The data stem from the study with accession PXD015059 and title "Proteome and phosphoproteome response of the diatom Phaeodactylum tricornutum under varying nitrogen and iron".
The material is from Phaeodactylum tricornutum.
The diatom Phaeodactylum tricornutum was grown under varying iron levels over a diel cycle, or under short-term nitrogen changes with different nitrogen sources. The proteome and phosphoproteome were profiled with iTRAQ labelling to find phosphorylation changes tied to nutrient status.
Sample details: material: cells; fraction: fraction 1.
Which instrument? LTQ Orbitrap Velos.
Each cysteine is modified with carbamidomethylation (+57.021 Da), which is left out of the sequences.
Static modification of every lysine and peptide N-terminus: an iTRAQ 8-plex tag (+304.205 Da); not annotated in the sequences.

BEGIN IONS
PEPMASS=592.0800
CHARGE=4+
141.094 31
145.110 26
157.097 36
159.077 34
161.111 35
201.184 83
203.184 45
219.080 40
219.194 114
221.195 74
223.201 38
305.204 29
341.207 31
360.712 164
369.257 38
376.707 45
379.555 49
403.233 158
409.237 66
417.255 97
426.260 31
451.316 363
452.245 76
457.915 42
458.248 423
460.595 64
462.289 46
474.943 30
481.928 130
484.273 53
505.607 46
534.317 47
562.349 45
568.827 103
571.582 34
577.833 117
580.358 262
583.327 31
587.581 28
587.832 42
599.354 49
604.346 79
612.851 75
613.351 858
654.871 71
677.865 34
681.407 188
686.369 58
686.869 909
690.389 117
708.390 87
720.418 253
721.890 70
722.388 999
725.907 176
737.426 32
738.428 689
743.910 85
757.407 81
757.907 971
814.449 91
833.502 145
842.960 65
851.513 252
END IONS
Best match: KGESGSAM[Oxidation]AALGTEK
How sure: very strong
Mods: oxidation on M8
Precursor error: -7.5 ppm
Explained intensity: 73%
Bond coverage: 12 of 14
Precursor neutral mass: 2364.291 Da
Residues the ladder does not order: G2-E3, S4-G5
Peak labels:
451.316 y1
580.358 y2
681.407 y3
341.207 y3(2+)
738.428 y4
851.513 y5
426.260 y5(2+)
369.257 b1(2+)
462.289 b3(2+)
534.317 b5(2+)
577.833 b6(2+)
613.351 b7(2+)
686.869 b8(2+)
722.388 b9(2+)
757.907 b10(2+)
814.449 b11(2+)
842.960 b12(2+)
562.349 y2-H2O
720.418 y4-H2O
360.712 y4-H2O(2+)
833.502 y5-H2O
417.255 y5-H2O(2+)
568.827 b6-H2O(2+)
604.346 b7-H2O(2+)
677.865 b8-H2O(2+)
587.581 precursor-H2O(4+)
587.832 precursor-NH3(4+)
159.077 int SA
219.080 int AM[Oxidation]